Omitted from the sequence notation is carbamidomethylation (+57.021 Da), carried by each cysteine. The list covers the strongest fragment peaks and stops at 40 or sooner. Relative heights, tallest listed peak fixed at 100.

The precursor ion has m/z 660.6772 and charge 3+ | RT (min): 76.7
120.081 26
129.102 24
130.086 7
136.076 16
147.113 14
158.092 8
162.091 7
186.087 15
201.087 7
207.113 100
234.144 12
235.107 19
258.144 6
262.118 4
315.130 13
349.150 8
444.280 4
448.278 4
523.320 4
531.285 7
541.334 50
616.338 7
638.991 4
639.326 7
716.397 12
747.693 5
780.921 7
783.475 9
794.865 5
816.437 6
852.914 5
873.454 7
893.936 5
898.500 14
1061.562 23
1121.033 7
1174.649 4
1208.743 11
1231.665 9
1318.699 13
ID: SFNAELSGLYDNKPPISK
Certainty: 99%
Other contenders: nothing close
Chemical formula: C89H138N22O29 | Calculated monoisotopic mass: 1979.0000 Da | Precursor mass error: +4.9 ppm | Backbone bonds with an ion: 14 of 17 | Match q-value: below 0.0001 | Protein: Splicing factor, arginine/serine-rich 15 isoform X1 (LOC113505932, A0A7E5WVQ1) | Location: 8-25 | Organism: Trichoplusia ni | Residues the ladder does not order: S1-F2, N12-K13, P15-I16
Assigned peaks:
120.081 26 imm F
129.102 24 y(1)-H2O
130.086 7 y(1)-NH3
136.076 16 imm Y
147.113 14 y(1)
158.092 8 internal-NA-CO
162.091 7 ?
186.087 15 internal-NA
201.087 7 internal-AE
207.113 100 a(2)
234.144 12 y(2)
235.107 19 b(2)
258.144 6 internal-LSG
262.118 4 internal-FN
315.130 13 internal-NAE
349.150 8 b(3)
444.280 4 y(4)
448.278 4 ?
523.320 4 y(5)-H2O
531.285 7 y(9)++
541.334 50 y(5)
616.338 7 y(11)++
638.991 4 ?
639.326 7 ?
716.397 12 y(13)++
747.693 5 ?
780.921 7 y(14)++
783.475 9 y(7)
794.865 5 ?
816.437 6 y(15)++
852.914 5 ?
873.454 7 y(16)++
893.936 5 ?
898.500 14 y(8)
1061.562 23 y(9)
1121.033 7 ?
1174.649 4 y(10)
1208.743 11 ?
1231.665 9 y(11)
1318.699 13 y(12)

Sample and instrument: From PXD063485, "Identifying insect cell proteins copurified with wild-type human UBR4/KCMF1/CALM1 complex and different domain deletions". The material is from Trichoplusia ni. Experimental condition: strain: High Five cells; material: purified recombinant human UBR4/KCMF1/CALM1 complex with copurified insect proteins; extract: HisTrap affinity and size-exclusion purification. The enzyme used for digestion was trypsin. Run on Orbitrap Exploris 480, fragmented with HCD.